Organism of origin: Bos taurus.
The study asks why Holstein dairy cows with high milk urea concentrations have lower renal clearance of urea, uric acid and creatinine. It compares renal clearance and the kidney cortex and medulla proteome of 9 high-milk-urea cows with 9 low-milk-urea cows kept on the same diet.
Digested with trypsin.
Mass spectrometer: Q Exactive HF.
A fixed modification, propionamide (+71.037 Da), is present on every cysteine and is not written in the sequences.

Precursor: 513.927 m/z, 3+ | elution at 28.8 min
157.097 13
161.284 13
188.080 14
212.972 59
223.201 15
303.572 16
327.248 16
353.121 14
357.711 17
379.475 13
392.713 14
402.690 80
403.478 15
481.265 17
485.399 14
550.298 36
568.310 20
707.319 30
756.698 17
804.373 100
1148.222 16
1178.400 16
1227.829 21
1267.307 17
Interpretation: PGLAAASPAPSESQEK - 60%
Peak assignments: y7 2+ 402.690, b7-H2O 550.298, b7 568.310, y6 707.319, y7 804.373